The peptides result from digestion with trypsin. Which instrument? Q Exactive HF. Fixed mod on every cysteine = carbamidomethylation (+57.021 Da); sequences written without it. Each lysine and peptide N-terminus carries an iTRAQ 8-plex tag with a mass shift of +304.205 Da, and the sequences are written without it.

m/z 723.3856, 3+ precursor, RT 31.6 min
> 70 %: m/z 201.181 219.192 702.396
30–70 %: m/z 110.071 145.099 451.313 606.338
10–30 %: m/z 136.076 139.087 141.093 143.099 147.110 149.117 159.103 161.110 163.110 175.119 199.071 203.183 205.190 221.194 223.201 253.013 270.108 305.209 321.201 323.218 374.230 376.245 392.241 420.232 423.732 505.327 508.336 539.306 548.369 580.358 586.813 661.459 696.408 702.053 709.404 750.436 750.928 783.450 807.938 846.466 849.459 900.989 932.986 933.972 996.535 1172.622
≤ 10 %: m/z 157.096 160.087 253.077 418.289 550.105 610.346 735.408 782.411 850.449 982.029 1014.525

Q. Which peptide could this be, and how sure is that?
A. SLTENFPSAAHEEK
Estimated confidence: near certain, 99%
Other candidates: none

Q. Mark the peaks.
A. y1 (451.313); y2 (580.358); y3 (709.404); y4 (846.466); y4^2 (423.732); y8 (1172.622); y8^2 (586.813); b1 (392.241); b2 (505.327); b4 (735.408); b5 (849.459); b6 (996.535); Imm-H (110.071)